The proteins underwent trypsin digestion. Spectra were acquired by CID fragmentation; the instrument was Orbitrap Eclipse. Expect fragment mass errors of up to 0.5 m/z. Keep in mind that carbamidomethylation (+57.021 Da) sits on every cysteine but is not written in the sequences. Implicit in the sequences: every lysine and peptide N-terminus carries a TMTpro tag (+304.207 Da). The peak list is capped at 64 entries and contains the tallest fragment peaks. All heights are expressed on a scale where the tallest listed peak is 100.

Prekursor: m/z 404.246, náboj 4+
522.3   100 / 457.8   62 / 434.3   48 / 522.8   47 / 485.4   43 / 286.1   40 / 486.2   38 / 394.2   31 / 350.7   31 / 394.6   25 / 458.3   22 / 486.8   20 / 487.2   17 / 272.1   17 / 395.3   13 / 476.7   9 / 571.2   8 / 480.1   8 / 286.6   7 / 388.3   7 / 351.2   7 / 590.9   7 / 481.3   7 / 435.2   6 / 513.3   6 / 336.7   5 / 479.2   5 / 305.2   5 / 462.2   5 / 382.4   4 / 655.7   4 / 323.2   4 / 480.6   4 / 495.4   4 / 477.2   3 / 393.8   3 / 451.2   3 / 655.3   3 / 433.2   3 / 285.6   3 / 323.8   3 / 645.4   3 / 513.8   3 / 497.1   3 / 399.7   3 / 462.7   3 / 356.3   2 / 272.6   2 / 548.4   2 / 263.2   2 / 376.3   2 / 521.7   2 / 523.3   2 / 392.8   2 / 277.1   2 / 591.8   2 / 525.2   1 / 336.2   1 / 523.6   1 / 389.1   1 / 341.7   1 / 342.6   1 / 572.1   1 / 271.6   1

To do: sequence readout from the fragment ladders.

Precursor m/z 404.246 at 4+ works out to 1612.955 Da neutral mass.

y series from the C-terminal end, starting value H2O + H+ (19.018):
y1 451.2: +432.2 = K(+304.21)
y2 548.4: +97.2 = P
y3 645.4: +97.0 = P
From the end of the y ladder to the whole peptide (MH+): 968.6 = a gap, not read here

b series, read from the N-terminus, starting from a proton (1.007):
b1 434.3: +433.3 = E with the terminal +304.21
b2 571.2: +136.9 = H

b 571.2 plus y 645.4 differs from the neutral mass plus two protons by 398.4 = a gap, not read here

Partial sequence: EH<398.4>PPK.

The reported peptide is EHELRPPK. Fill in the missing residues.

398.4 Da is ELR, whose residues add up to 398.228.
Peptide mass: 1612.955 Da (calculated).

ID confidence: firm
Peak annotations: 522.3 (y6²⁺) | 457.8 (y5²⁺) | 434.3 (b1) | 485.4 (b5²⁺) | 286.1 (b2²⁺) | 350.7 (b3²⁺) | 394.6 (y7³⁺) | 476.7 (b5-H2O²⁺ or b5-NH3²⁺) | 571.2 (b2) | 435.2 (b1 13C) | 451.2 (y1) | 645.4 (y3) | 548.4 (y2) | 572.1 (b2 13C)